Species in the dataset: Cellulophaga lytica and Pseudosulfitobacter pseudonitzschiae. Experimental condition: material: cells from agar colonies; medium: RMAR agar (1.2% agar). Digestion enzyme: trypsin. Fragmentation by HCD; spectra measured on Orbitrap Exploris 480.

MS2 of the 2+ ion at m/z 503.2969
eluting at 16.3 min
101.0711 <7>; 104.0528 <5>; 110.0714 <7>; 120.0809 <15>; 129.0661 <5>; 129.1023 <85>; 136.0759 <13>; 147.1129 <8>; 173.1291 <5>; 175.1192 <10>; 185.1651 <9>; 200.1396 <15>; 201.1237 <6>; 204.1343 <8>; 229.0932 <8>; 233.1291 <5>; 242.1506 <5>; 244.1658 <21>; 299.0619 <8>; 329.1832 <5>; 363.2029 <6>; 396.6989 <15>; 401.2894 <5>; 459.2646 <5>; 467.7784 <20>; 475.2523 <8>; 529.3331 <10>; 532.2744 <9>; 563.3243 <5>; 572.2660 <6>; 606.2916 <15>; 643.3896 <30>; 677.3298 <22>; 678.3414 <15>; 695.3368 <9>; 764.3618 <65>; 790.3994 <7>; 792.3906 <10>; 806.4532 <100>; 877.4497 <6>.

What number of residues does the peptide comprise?
Number of residues: 8.

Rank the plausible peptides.
AKYNQLLR
P(correct): 0.98

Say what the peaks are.
ion	m/z
Imm-Q	101.0711
Imm-Y	136.0759
y1	175.1192
b2	200.1396
b3	363.2029
y3	401.2894
y7-NH3 2+	459.2646
y7 2+	467.7784
y5	643.3896
y6	806.4532

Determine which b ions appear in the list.
b2 and b3.

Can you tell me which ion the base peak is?
The signal at m/z 806.4532 is annotated y6: the last 6 residues (YNQLLR), charge 1+.

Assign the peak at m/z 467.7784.
mz=467.7784; ion=y7 2+; description=the last 7 residues (KYNQLLR), charge 2+